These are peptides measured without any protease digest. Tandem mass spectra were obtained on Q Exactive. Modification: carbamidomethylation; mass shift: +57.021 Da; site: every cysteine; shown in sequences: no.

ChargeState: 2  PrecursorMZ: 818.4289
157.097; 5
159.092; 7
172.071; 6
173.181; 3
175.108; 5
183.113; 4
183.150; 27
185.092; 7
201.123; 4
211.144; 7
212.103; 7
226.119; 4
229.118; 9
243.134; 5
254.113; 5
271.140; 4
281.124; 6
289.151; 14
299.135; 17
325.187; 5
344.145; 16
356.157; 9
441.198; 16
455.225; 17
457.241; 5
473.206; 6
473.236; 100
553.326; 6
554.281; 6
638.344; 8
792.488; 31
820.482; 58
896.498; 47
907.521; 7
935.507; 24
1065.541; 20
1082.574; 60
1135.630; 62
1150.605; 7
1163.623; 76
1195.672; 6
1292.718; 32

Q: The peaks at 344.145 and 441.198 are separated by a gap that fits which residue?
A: The peaks are 97.053 apart, matching proline (P) with residue mass 97.053.

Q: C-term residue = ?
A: Valine, written V.

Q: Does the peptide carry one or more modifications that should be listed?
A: No reportable modification.

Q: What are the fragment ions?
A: 175.108: y2, 289.151: y3, 473.236: y5, 896.498: y9, 1082.574: y10, 1292.718: y12, 229.118: b2, 344.145: b3, 441.198: b4, 554.281: b5, 1163.623: b10, 157.097: y2-H2O, 271.140: y3-H2O, 455.225: y5-H2O, 1065.541: y10-NH3, 638.344: y12-NH3 2+, 201.123: a2, 1135.630: a10, 172.071: internal NG, 183.150: internal PI-CO, 185.092: internal PS, 211.144: internal PI, 281.124: internal PSN-H2O, 299.135: internal PSN, 356.157: internal PSNG, 553.326: internal PIWR, 159.092: W immonium

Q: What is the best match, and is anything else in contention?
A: LDDPIWRGPLPSNGV - 0.99

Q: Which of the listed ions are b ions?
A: b2, b3, b4, b5 and b10.

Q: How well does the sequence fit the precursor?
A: The m/z should be 818.4281 in theory, so the error is +1.0 ppm.

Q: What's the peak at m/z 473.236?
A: What appears at m/z 473.236 is y5, namely the last 5 residues (PSNGV), charge 1+.